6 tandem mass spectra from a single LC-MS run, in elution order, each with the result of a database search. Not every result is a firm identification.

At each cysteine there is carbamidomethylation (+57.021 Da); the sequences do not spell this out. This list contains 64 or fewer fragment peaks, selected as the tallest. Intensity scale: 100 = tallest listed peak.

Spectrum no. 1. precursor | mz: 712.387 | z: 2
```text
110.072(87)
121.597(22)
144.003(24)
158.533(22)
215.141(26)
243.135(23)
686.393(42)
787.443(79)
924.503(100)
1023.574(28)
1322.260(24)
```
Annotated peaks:
686.39,y6
787.44,y7 +T
924.50,y8 +H
1023.57,y9 +V
243.14,b2 +LE
215.14,a2
110.07,immonium H
Putative peptide: LEGTVHTAAQQIR
Assignment confidence: highly likely, 90%

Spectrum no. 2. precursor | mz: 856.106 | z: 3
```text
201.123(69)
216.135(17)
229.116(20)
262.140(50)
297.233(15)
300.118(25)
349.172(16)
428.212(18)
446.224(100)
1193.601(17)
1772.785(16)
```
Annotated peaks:
262.14,y2 +DK
349.17,y3 +S
446.22,y4 +P
229.12,b2 +EV
428.21,y4-H2O
201.12,a2
300.12,PSD internal
Putative peptide: EVFEQFAARPRPPQPVEAAPSDK
Assignment confidence: about even, 60%
Alternative assignments: something unlisted (about even, 40%)

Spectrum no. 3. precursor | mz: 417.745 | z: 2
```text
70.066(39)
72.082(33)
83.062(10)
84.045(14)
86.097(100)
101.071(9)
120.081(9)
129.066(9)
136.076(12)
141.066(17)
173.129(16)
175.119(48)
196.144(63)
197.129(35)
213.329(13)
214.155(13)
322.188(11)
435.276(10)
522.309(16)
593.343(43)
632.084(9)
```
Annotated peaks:
175.12,y1 +R
322.19,y2 +F
435.28,y3 +L
522.31,y4 +S
593.34,y5 +A
101.07,a1
214.16,a2
84.05,immonium Q-NH3
86.10,immonium L/I
120.08,immonium F
Putative peptide: QLASLFR
Assignment confidence: almost certain, 99%

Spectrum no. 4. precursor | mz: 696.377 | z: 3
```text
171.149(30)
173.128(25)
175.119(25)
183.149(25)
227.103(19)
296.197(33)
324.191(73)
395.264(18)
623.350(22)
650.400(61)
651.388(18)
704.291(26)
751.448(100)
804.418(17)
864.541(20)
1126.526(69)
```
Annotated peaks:
650.40,y5
751.45,y6 +T
864.54,y7 +I
324.19,b3 +(pyro)-QLV
1126.53,b10
296.20,a3
227.10,EP internal
Putative peptide: (pyro)-QLVVSSERDEPITAYLRK
Assignment confidence: highly likely, 90%

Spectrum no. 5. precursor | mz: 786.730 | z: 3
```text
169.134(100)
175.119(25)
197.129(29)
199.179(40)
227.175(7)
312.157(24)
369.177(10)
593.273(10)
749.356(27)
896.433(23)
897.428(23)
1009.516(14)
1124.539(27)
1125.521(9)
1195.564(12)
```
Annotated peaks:
175.12,y1 +R
593.27,y5
749.36,y7 +GV
896.43,y8 +F
1009.52,y9 +L
1124.54,y10 +D
1195.56,y11 +A
227.18,b2 +LL
199.18,a2
169.13,PV-CO internal
197.13,PV internal
312.16,PVD internal
369.18,PVDG internal
897.43,y8 isotope
Putative peptide: LLPVDGISSGSHADLFGVSEAMR
Assignment confidence: highly likely, 90%

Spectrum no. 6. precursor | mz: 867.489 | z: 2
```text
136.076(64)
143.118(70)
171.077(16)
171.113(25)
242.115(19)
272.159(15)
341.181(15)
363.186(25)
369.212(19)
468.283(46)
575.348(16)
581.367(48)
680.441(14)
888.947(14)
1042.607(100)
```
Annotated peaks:
363.19,y3 +SEK
575.35,y5 +LV
1042.61,y10
171.11,b2 +GI
272.16,b3 +T
341.18,b4-H2O
143.12,a2
369.21,PLSA internal
468.28,PLSAV internal
581.37,PLSAVL internal
136.08,immonium Y
Putative peptide: GITSAYVPLSAVLVSEK
Assignment confidence: highly likely, 90%

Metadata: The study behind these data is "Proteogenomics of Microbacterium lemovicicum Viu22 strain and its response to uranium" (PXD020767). Organism: Microbacterium sp. LEw-1055. Shotgun proteomics of the bacterium Microbacterium lemovicicum Viu22 exposed to 10 µM uranyl nitrate versus an untreated control, sampled at 30 min, 4 h and 24 h. Proteins were identified against a database derived from the strain's complete genome. Recorded for this sample: strain: Viu22. Cleavage enzyme: trypsin. Data were collected on Q Exactive HF.